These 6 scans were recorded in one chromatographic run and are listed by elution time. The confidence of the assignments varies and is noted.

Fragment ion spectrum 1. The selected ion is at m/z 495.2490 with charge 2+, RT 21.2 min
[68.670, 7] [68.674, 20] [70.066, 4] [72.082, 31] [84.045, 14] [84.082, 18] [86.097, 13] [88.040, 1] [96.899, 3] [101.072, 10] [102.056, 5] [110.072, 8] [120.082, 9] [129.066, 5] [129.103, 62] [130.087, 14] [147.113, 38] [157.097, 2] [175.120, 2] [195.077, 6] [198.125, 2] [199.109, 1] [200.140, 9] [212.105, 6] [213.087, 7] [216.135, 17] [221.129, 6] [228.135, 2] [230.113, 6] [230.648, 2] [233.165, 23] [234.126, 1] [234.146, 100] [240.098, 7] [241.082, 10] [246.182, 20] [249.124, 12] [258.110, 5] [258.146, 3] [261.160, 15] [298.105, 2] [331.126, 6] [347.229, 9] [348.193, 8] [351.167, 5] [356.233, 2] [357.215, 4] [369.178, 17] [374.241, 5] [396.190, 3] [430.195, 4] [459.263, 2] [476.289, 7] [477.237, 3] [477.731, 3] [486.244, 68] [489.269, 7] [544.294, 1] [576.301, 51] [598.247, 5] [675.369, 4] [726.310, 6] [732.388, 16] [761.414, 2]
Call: QEGVSN[Deamidated]QVK [confident]
Formula: C40H68N12O17 | Cleavages seen: 7 of 8
Fragment matches:
[68.670, 7](n/a) [68.674, 20](n/a) [70.066, 4](n/a) [72.082, 31](Imm-V) [84.045, 14](Imm-E-H2O) [84.082, 18](Imm-K-NH3) [86.097, 13](n/a) [88.040, 1](n/a) [96.899, 3](n/a) [101.072, 10](a1) [102.056, 5](Imm-E) [110.072, 8](n/a) [120.082, 9](n/a) [129.066, 5](n/a) [129.103, 62](y1-H2O) [130.087, 14](y1-NH3) [147.113, 38](y1) [157.097, 2](internal GV) [175.120, 2](n/a) [195.077, 6](n/a) [198.125, 2](n/a) [199.109, 1](n/a) [200.140, 9](internal QV-CO) [212.105, 6](n/a) [213.087, 7](n/a) [216.135, 17](n/a) [221.129, 6](n/a) [228.135, 2](internal QV) [230.113, 6](a2) [230.648, 2](n/a) [233.165, 23](n/a) [234.126, 1](n/a) [234.146, 100](n/a) [240.098, 7](b2-H2O) [241.082, 10](b2-NH3) [246.182, 20](y2) [249.124, 12](n/a) [258.110, 5](b2) [258.146, 3](n/a) [261.160, 15](n/a) [298.105, 2](b3-NH3) [331.126, 6](internal SN[Deamidated]Q) [347.229, 9](n/a) [348.193, 8](n/a) [351.167, 5](n/a) [356.233, 2](y3-H2O) [357.215, 4](y3-NH3) [369.178, 17](n/a) [374.241, 5](y3) [396.190, 3](b4-H2O) [430.195, 4](internal VSN[Deamidated]Q) [459.263, 2](n/a) [476.289, 7](n/a) [477.237, 3](n/a) [477.731, 3](n/a) [486.244, 68](precursor-H2O^2) [489.269, 7](y4) [544.294, 1](n/a) [576.301, 51](y5) [598.247, 5](b6-H2O) [675.369, 4](y6) [726.310, 6](b7-H2O) [732.388, 16](y7) [761.414, 2](n/a)

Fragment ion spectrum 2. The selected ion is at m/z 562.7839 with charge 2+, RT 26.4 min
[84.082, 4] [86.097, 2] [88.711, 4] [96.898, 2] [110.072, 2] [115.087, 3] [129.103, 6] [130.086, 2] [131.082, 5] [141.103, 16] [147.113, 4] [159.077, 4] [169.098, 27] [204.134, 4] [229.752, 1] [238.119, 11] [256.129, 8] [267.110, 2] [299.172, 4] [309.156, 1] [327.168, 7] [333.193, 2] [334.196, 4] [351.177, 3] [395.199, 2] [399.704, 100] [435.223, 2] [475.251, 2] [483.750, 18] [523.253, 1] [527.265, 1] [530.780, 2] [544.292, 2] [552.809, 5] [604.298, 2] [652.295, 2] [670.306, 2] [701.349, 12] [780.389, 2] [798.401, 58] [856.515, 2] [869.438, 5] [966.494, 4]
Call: ASPAPPEAQEK [confident]
Formula: C48H77N13O18 | Cleavages seen: 8 of 10
Fragment matches:
[84.082, 4](Imm-K-NH3) [86.097, 2](n/a) [88.711, 4](n/a) [96.898, 2](n/a) [110.072, 2](n/a) [115.087, 3](n/a) [129.103, 6](y1-H2O) [130.086, 2](y1-NH3) [131.082, 5](a2) [141.103, 16](internal PA-CO) [147.113, 4](y1) [159.077, 4](b2) [169.098, 27](internal PA) [204.134, 4](n/a) [229.752, 1](n/a) [238.119, 11](b3-H2O) [256.129, 8](b3) [267.110, 2](n/a) [299.172, 4](a4) [309.156, 1](b4-H2O) [327.168, 7](b4) [333.193, 2](n/a) [334.196, 4](n/a) [351.177, 3](y6^2) [395.199, 2](n/a) [399.704, 100](y7^2) [435.223, 2](y8^2) [475.251, 2](y4) [483.750, 18](y9^2) [523.253, 1](internal PPEAQ) [527.265, 1](y10^2) [530.780, 2](n/a) [544.292, 2](n/a) [552.809, 5](n/a) [604.298, 2](y5) [652.295, 2](internal PPEAQE) [670.306, 2](n/a) [701.349, 12](y6) [780.389, 2](y7-H2O) [798.401, 58](y7) [856.515, 2](n/a) [869.438, 5](y8) [966.494, 4](y9)

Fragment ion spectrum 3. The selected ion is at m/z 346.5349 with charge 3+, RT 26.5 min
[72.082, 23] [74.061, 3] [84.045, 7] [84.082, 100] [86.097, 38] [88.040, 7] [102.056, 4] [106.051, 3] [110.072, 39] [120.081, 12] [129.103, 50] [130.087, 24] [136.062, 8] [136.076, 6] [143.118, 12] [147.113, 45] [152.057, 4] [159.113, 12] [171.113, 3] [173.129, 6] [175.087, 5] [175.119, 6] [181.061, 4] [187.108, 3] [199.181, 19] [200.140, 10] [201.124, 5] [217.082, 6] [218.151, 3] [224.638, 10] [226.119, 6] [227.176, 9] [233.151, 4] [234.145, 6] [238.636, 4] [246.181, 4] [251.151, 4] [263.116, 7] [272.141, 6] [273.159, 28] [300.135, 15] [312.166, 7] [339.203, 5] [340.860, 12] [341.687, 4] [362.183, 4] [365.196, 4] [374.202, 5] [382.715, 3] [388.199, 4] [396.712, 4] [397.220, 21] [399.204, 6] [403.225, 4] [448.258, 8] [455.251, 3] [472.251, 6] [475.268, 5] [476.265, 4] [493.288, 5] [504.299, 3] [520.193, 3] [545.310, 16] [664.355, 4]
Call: KNIHPW[Oxidation]VK [leaning]
Fragment matches:
[72.082, 23](Imm-V) [74.061, 3](y1^2) [84.045, 7](n/a) [84.082, 100](Imm-K-NH3) [86.097, 38](Imm-L/I) [88.040, 7](n/a) [102.056, 4](n/a) [106.051, 3](n/a) [110.072, 39](Imm-H) [120.081, 12](n/a) [129.103, 50](y1-H2O) [130.087, 24](y1-NH3) [136.062, 8](n/a) [136.076, 6](n/a) [143.118, 12](n/a) [147.113, 45](y1) [152.057, 4](n/a) [159.113, 12](n/a) [171.113, 3](n/a) [173.129, 6](n/a) [175.087, 5](n/a) [175.119, 6](n/a) [181.061, 4](n/a) [187.108, 3](n/a) [199.181, 19](n/a) [200.140, 10](n/a) [201.124, 5](n/a) [217.082, 6](n/a) [218.151, 3](n/a) [224.638, 10](n/a) [226.119, 6](b2-NH3) [227.176, 9](n/a) [233.151, 4](n/a) [234.145, 6](n/a) [238.636, 4](b4-NH3^2) [246.181, 4](y2) [251.151, 4](internal IH) [263.116, 7](n/a) [272.141, 6](internal PW[Oxidation]-CO) [273.159, 28](y4^2) [300.135, 15](internal PW[Oxidation]) [312.166, 7](n/a) [339.203, 5](b3-NH3) [340.860, 12](precursor-NH3^3) [341.687, 4](y5^2) [362.183, 4](n/a) [365.196, 4](internal NIH) [374.202, 5](n/a) [382.715, 3](n/a) [388.199, 4](b6-NH3^2) [396.712, 4](b6^2) [397.220, 21](n/a) [399.204, 6](internal PW[Oxidation]V) [403.225, 4](n/a) [448.258, 8](y3) [455.251, 3](y7^2) [472.251, 6](n/a) [475.268, 5](n/a) [476.265, 4](b4-NH3) [493.288, 5](b4) [504.299, 3](n/a) [520.193, 3](n/a) [545.310, 16](y4) [664.355, 4](n/a)

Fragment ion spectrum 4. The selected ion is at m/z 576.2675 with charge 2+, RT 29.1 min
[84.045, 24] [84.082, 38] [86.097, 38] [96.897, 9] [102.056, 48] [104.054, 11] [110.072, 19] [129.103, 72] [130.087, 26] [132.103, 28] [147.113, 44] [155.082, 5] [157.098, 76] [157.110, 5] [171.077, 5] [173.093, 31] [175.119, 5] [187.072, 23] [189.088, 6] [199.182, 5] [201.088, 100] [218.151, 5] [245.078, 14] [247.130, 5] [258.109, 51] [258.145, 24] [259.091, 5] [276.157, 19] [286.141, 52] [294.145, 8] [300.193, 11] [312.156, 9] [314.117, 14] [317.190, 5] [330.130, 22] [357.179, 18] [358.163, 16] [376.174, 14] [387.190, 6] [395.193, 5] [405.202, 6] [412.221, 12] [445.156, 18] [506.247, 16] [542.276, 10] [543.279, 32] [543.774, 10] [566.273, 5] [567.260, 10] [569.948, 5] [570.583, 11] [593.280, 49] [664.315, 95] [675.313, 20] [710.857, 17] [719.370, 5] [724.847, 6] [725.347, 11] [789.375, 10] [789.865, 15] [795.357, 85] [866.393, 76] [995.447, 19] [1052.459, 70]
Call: VGQ[Deamidated]AMASTEEK [confident]
Formula: C46H78N12O20S | Cleavages seen: 10 of 10
Fragment matches:
[84.045, 24](Imm-E-H2O) [84.082, 38](Imm-K-NH3) [86.097, 38](n/a) [96.897, 9](n/a) [102.056, 48](Imm-E) [104.054, 11](Imm-M) [110.072, 19](n/a) [129.103, 72](a2) [130.087, 26](y1-NH3) [132.103, 28](n/a) [147.113, 44](y1) [155.082, 5](n/a) [157.098, 76](b2) [157.110, 5](n/a) [171.077, 5](internal ST-H2O) [173.093, 31](internal Q[Deamidated]A-CO) [175.119, 5](n/a) [187.072, 23](internal GQ[Deamidated]) [189.088, 6](internal ST) [199.182, 5](n/a) [201.088, 100](internal Q[Deamidated]A) [218.151, 5](n/a) [245.078, 14](n/a) [247.130, 5](n/a) [258.109, 51](internal GQ[Deamidated]A) [258.145, 24](a3) [259.091, 5](internal EE) [276.157, 19](y2) [286.141, 52](b3) [294.145, 8](n/a) [300.193, 11](n/a) [312.156, 9](n/a) [314.117, 14](n/a) [317.190, 5](n/a) [330.130, 22](n/a) [357.179, 18](b4) [358.163, 16](n/a) [376.174, 14](n/a) [387.190, 6](y3-H2O) [395.193, 5](n/a) [405.202, 6](y3) [412.221, 12](n/a) [445.156, 18](n/a) [506.247, 16](y4) [542.276, 10](n/a) [543.279, 32](n/a) [543.774, 10](n/a) [566.273, 5](n/a) [567.260, 10](precursor-H2O^2) [569.948, 5](n/a) [570.583, 11](n/a) [593.280, 49](y5) [664.315, 95](y6) [675.313, 20](n/a) [710.857, 17](n/a) [719.370, 5](n/a) [724.847, 6](n/a) [725.347, 11](n/a) [789.375, 10](n/a) [789.865, 15](n/a) [795.357, 85](y7) [866.393, 76](y8) [995.447, 19](y9) [1052.459, 70](y10)

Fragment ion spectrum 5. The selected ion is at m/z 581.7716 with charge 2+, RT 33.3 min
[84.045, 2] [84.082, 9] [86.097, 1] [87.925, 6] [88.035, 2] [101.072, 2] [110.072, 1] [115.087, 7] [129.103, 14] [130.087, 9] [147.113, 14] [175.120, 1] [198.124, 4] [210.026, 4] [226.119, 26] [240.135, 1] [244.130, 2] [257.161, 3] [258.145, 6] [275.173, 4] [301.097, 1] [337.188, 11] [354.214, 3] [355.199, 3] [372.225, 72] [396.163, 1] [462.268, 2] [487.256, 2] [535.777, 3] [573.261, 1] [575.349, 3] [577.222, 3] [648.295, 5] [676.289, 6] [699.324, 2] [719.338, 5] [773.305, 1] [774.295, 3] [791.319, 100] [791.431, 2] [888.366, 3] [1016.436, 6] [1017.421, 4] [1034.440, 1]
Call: C[Carbamidomethyl]RMQ[Deamidated]VDPQK [fairly confident]
Formula: C46H79N15O16S2 | Cleavages seen: 5 of 8
Fragment matches:
[84.045, 2](Imm-Q-NH3) [84.082, 9](Imm-K-NH3) [86.097, 1](n/a) [87.925, 6](n/a) [88.035, 2](n/a) [101.072, 2](Imm-Q) [110.072, 1](n/a) [115.087, 7](n/a) [129.103, 14](y1-H2O) [130.087, 9](y1-NH3) [147.113, 14](y1) [175.120, 1](n/a) [198.124, 4](internal PQ-CO) [210.026, 4](n/a) [226.119, 26](internal PQ) [240.135, 1](n/a) [244.130, 2](y4^2) [257.161, 3](y2-H2O) [258.145, 6](y2-NH3) [275.173, 4](y2) [301.097, 1](n/a) [337.188, 11](n/a) [354.214, 3](y3-H2O) [355.199, 3](y3-NH3) [372.225, 72](y3) [396.163, 1](b6^2) [462.268, 2](n/a) [487.256, 2](y4) [535.777, 3](n/a) [573.261, 1](precursor-NH3^2) [575.349, 3](n/a) [577.222, 3](b4) [648.295, 5](a5) [676.289, 6](b5) [699.324, 2](n/a) [719.338, 5](n/a) [773.305, 1](b6-H2O) [774.295, 3](b6-NH3) [791.319, 100](b6) [791.431, 2](n/a) [888.366, 3](b7) [1016.436, 6](b8) [1017.421, 4](n/a) [1034.440, 1](n/a)

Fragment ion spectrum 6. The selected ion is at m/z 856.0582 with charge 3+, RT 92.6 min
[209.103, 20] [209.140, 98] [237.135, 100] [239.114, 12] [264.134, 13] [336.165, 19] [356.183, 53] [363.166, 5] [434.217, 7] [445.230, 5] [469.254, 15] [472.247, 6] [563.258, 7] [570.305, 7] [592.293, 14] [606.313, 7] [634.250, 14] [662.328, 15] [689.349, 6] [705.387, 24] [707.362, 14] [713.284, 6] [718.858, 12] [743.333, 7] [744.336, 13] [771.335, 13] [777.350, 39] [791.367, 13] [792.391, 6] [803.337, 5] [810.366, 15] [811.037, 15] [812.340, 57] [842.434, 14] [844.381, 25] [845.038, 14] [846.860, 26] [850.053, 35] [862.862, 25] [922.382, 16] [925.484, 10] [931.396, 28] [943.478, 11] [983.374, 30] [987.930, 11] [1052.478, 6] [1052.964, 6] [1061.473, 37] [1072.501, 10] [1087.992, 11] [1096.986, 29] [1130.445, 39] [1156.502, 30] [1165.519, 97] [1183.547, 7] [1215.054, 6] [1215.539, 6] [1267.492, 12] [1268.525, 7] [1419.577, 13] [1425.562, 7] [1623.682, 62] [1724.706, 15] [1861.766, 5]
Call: none found

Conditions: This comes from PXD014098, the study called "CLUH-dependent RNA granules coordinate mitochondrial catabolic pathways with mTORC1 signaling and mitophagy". The sample derives from Mus musculus. The sample: material: primary hepatocytes; genotype: liver-specific Cluh knockout. The proteins had been digested by trypsin. Peptides were fragmented with HCD and the spectra were recorded on Q Exactive.